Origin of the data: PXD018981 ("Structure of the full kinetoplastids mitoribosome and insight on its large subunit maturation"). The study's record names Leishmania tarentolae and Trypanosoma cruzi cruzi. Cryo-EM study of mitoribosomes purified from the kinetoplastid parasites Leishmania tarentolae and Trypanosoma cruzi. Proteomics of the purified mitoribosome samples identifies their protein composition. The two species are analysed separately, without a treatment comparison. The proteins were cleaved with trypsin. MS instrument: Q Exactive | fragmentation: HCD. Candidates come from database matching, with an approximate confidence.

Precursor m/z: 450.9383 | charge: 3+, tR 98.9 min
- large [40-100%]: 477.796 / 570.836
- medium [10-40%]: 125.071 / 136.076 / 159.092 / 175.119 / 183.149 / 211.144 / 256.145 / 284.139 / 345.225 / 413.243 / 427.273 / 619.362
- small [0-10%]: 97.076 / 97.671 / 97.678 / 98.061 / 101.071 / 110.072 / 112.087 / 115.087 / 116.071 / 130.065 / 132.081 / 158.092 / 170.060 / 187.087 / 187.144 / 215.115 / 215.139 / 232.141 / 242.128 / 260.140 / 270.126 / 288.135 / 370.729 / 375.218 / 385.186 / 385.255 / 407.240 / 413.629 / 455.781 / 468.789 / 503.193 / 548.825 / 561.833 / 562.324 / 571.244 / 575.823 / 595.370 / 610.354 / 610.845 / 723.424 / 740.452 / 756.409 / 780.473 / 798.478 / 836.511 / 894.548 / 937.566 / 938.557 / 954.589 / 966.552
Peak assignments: y(1) +R 175.12 | y(3) +PL 385.26 | y(6) +QAR 740.45 | y(6) 2+ 370.73 | y(7) 2+ +L 427.27 | y(8) +T 954.59 | y(8) 2+ 477.80 | y(9) 2+ +W 570.84 | y(10) 2+ +P 619.36 | y(10) 3+ 413.24 | b(2) +LP 211.14 | b(8) 966.55 | y(1)-NH3 158.09 | y(5)-NH3 595.37 | y(6)-NH3 723.42 | y(7)-NH3 836.51 | y(8)-NH3 937.57 | y(8)-H2O 2+ 468.79 | y(9)-H2O 2+ 561.83 | y(9)-NH3 2+ 562.32 | y(10)-H2O 2+ 610.35 | y(10)-NH3 2+ 610.85 | a(2) 183.15 | a(8) 938.56 | int TL-CO 187.14 | int TL 215.14 | int PW-CO 256.15 | int WT-CO 260.14 | int WT-H2O 270.13 | int PW 284.14 | int WT 288.14 | int PWT 385.19 | immonium Q 101.07 | immonium R-NH3 112.09 | immonium W 159.09
Shortlist:
1. LPWTLQARPLR: 0.99
Matched intensity: 77%
Backbone bonds with an ion: 7 of 10
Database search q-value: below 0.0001
Protein match: Uncharacterized protein (LtaPh_3120300, A0A640KQ07)
Position in protein: 309-319
Taxon: Leishmania tarentolae
Order taken from the database: Q6-R8, P9-L10